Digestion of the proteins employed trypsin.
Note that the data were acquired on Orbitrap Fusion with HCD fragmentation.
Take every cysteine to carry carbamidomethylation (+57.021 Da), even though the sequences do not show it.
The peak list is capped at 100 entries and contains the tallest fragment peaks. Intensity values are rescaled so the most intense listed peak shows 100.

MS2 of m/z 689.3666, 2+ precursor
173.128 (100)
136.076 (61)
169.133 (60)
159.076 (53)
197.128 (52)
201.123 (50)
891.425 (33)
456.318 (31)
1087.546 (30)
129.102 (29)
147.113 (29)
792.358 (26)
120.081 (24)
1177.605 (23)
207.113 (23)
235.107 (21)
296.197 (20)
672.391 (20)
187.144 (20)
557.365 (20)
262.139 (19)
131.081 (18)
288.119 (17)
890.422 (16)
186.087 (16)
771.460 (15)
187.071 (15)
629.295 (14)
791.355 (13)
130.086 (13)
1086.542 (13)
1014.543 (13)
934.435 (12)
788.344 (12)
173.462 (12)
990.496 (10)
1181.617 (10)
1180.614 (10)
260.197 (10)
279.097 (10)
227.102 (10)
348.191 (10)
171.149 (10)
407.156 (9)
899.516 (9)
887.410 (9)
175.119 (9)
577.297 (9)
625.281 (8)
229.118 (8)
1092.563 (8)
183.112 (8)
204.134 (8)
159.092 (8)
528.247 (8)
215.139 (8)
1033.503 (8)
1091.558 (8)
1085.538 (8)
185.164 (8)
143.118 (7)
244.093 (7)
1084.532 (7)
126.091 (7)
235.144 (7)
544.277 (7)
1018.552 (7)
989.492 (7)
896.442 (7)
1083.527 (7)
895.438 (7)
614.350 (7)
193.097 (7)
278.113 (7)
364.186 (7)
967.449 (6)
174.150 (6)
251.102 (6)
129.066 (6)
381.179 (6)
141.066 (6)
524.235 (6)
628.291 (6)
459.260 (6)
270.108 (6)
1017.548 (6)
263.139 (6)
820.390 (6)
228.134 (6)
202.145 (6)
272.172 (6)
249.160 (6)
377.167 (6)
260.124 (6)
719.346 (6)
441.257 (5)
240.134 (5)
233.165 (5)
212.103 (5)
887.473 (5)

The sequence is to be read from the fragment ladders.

Neutral mass 1376.719 Da (precursor m/z 689.3666, 2+).

y series, C-terminal residue first, counted from water plus a proton (19.018):
y1 147.113: +128.095 = K
y2 260.197: +113.084 = L/I
y4 456.318: +196.121 = a mass that would fit P + V
y5 557.365: +101.047 = T
y6 672.391: +115.026 = D
y7 771.460: +99.069 = V
y8 899.516: +128.056 = Q
y9 1014.543: +115.027 = D
y10 1177.605: +163.062 = Y
Last y ion to whole peptide (MH+): 200.12 = a mass that would fit L/I + S, or T + V

From a start of one proton (1.007), the b ions read from the N-terminal end:
b2 201.123: +200.116 = a mass that would fit L/I + S, or T + V
b3 364.186: +163.063 = Y

Putting the steps together: [gap 200.116]YDQVDT[gap 196.121]LK. This is not a full sequence. Any L could be I.

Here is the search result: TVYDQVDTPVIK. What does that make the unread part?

Gap 200.116 -> TV (200.116)
Gap 196.121 -> PV (196.121)
The whole peptide comes to 1376.719 Da, against 1376.719 measured.

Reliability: 0.99
Ions assigned:
129.102  y1-H2O
130.086  y1-NH3
136.076  immonium Y
147.113  y1
173.128  a2
183.112  b2-H2O
201.123  b2
260.197  y2
364.186  b3
407.156  int(YDQ)
441.257  y8-H2O^2+
456.318  y4
557.365  y5
672.391  y6
771.460  y7
899.516  y8
1014.543  y9
1177.605  y10